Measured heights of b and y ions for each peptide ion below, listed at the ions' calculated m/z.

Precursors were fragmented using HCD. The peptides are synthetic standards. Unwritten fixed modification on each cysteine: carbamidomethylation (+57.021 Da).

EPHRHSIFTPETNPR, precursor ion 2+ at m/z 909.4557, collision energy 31
844.934 → 100.0 [y14^2]
822.400 → 6.0 [b14^2]
814.405 → 11.0 [y7]
796.408 → 12.0 [y13^2]
727.879 → 17.0 [y12^2]
713.358 → 19.0 [y6]
657.322 → 6.0 [b5]
520.263 → 8.0 [b4]
487.262 → 40.0 [y4]
386.215 → 8.0 [y3]
364.162 → 4.0 [b3]
272.172 → 39.0 [y2]
227.103 → 7.0 [b2]
175.119 → 22.0 [y1]

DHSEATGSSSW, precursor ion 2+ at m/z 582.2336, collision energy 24
959.370 → 53.0 [b10]
872.338 → 26.0 [b9]
785.306 → 26.0 [b8]
698.274 → 13.0 [b7]
695.299 → 1.0 [y7]
641.253 → 17.0 [b6]
624.262 → 7.0 [y6]
540.205 → 17.0 [b5]
523.215 → 6.0 [y5]
469.168 → 6.0 [b4]
466.193 → 4.0 [y4]
436.673 → 2.0 [b9^2]
393.157 → 5.0 [b8^2]
379.161 → 11.0 [y3]
349.641 → 2.0 [b7^2]
340.125 → 2.0 [b3]
292.129 → 60.0 [y2]
253.093 → 7.0 [b2]
205.097 → 100.0 [y1]

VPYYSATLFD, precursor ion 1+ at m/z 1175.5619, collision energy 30
895.456 → 45.8 [b8]
782.372 → 59.7 [b7]
681.324 → 40.3 [b6]
610.287 → 55.6 [b5]
523.255 → 69.4 [b4]
360.192 → 100.0 [b3]
281.113 → 31.9 [y2]
197.128 → 95.8 [b2]

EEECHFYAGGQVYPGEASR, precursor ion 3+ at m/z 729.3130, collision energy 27
1570.627 → 3.0 [b13]
1407.563 → 8.0 [b12]
1308.495 → 12.0 [b11]
1180.436 → 6.0 [b10]
1123.415 → 3.0 [b9]
1120.538 → 1.0 [y11]
1066.393 → 7.0 [b8]
995.356 → 6.0 [b7]
878.437 → 13.0 [y8]
832.293 → 3.0 [b6]
779.368 → 45.0 [y7]
704.285 → 10.0 [b12^2]
685.225 → 1.0 [b5]
654.751 → 21.0 [b11^2]
616.305 → 100.0 [y6]
590.722 → 3.0 [b10^2]
519.252 → 8.0 [y5]
462.231 → 2.0 [y4]
390.188 → 14.0 [y7^2]
333.188 → 3.0 [y3]
308.656 → 31.0 [y6^2]
259.092 → 2.0 [b2]
175.119 → 1.0 [y1]

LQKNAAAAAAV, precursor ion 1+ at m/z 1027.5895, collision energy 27
910.510 → 76.0 [b10]
839.473 → 100.0 [b9]
786.447 → 14.0 [y9]
768.436 → 70.0 [b8]
697.399 → 48.0 [b7]
626.362 → 32.0 [b6]
555.325 → 30.0 [b5]
242.150 → 11.0 [b2]

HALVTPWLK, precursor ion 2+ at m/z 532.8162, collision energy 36
927.566 → 20.0 [y8]
918.520 → 2.0 [b8]
856.529 → 27.0 [y7]
805.436 → 18.0 [b7]
743.445 → 8.0 [y6]
644.377 → 14.0 [y5]
619.356 → 6.0 [b6]
543.329 → 65.0 [y4]
522.303 → 48.0 [b5]
446.276 → 12.0 [y3]
421.256 → 24.0 [b4]
322.187 → 26.0 [b3]
260.197 → 34.0 [y2]
209.103 → 100.0 [b2]
147.113 → 44.0 [y1]

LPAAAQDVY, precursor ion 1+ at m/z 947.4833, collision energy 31
834.399 → 15.1 [y8]
766.409 → 20.9 [b8]
667.341 → 100.0 [b7]
666.309 → 1.2 [y6]
595.272 → 1.2 [y5]
552.314 → 34.9 [b6]
524.235 → 7.0 [y4]
424.255 → 67.4 [b5]
396.177 → 2.3 [y3]
353.218 → 82.6 [b4]
282.181 → 60.4 [b3]
281.150 → 5.8 [y2]
211.144 → 38.4 [b2]
182.081 → 10.5 [y1]

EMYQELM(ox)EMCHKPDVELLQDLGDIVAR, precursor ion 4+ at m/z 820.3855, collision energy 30
1268.547 → 5.0 [b20^2]
1147.004 → 2.0 [b18^2]
1099.611 → 4.0 [y10]
1090.462 → 5.0 [b17^2]
1033.920 → 6.0 [b16^2]
986.527 → 27.0 [y9]
858.468 → 48.0 [y8]
743.441 → 34.0 [y7]
681.255 → 4.0 [b5]
630.357 → 100.0 [y6]
573.336 → 21.0 [y5]
552.212 → 2.0 [b4]
493.767 → 1.0 [y9^2]
458.309 → 26.0 [y4]
424.154 → 2.0 [b3]
372.224 → 2.0 [y7^2]
345.224 → 15.0 [y3]
261.090 → 15.0 [b2]
246.156 → 7.0 [y2]
175.119 → 16.0 [y1]